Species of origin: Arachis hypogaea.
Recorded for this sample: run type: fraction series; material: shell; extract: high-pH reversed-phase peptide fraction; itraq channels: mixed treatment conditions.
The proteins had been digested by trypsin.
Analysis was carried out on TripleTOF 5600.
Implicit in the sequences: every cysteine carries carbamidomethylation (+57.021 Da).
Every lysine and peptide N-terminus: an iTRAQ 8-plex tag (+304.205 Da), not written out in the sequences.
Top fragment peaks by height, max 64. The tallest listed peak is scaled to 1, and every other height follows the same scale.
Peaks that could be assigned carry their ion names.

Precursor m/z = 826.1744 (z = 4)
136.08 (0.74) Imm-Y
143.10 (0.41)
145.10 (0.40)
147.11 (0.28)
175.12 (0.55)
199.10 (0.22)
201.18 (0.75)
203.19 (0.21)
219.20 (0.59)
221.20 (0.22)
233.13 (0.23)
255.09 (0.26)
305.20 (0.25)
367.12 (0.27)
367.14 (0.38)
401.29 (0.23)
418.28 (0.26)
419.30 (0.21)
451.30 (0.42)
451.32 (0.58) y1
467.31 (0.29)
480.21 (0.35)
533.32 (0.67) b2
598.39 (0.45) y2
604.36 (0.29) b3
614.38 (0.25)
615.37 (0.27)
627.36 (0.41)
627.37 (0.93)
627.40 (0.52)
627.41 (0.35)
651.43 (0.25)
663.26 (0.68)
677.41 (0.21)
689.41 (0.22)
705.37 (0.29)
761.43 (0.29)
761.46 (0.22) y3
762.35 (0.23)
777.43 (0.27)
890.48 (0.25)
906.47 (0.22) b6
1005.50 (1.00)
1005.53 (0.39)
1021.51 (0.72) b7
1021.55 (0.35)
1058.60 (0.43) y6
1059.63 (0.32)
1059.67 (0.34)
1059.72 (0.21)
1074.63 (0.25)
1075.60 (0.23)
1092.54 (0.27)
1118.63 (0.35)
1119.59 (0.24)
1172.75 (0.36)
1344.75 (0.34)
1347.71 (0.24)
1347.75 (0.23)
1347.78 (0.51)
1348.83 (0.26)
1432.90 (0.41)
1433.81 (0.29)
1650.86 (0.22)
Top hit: LDATSNDIPSESFDVQGYPTVYFK
Confidence: very likely, 90%
Modifications: only the fixed ones
Formula: C136[13C]14H225N33[15N]2O48
Error: +1.0 ppm
Cleavages seen: 8 of 23
Protein match: Protein disulfide-isomerase (Ahy_A07g033739, A0A445C9Y8)
Protein positions: 436-459
Precursor neutral mass: 3300.668 Da